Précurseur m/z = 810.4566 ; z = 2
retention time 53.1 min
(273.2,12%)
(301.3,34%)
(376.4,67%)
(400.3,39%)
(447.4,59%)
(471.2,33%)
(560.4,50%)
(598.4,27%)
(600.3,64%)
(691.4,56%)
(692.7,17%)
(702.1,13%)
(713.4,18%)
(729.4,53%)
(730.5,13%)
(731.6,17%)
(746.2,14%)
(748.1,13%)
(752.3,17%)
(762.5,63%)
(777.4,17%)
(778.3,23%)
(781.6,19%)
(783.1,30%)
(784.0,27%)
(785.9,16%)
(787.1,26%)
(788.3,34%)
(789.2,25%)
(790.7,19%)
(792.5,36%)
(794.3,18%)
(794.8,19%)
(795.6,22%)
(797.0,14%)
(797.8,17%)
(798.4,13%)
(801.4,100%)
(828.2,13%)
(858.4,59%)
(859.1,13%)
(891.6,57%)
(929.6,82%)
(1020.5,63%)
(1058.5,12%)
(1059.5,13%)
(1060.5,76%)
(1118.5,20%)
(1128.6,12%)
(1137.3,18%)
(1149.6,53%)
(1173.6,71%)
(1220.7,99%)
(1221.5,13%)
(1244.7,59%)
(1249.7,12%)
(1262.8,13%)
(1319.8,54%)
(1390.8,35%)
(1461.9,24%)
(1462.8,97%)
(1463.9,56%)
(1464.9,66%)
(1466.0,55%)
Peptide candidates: {"[TMT6plex]-AVAEEEAMLAK[TMT6plex]": "99%"}
Error: -1.2 ppm | Explained intensity: 57% | Backbone bonds with an ion: 10 of 10 | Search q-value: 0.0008 | From protein: Histone-lysine N-methyltransferase 2B (Kmt2b, O08550) | Residues: 396-406 | Protein's organism: Mus musculus | Residues whose order the peaks leave open: none
Labelled peaks: 273.2 (a1); 301.3 (b1); 376.4 (y1); 400.3 (b2); 447.4 (y2); 471.2 (b3); 560.4 (y3); 600.3 (b4); 691.4 (y4); 729.4 (b5); 730.5 (b5 13C); 762.5 (y5); 801.4 (precursor-H2O(2+)); 858.4 (b6); 891.6 (y6); 929.6 (b7); 1020.5 (y7); 1060.5 (b8); 1149.6 (y8); 1173.6 (b9); 1220.7 (y9); 1244.7 (b10); 1319.8 (y10)

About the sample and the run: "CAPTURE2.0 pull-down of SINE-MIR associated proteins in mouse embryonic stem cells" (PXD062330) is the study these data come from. The sample is from Mus musculus. Conditions of this sample: strain: embryonic stem cells; material: cells; extract: CAPTURE2.0 biotin pull-down (biotinylated dCas9 with MIR-targeting sgRNAs). Proteins were digested with trypsin. Data were collected with CID fragmentation on Orbitrap Eclipse. Expect fragment mass errors of up to 0.5 m/z.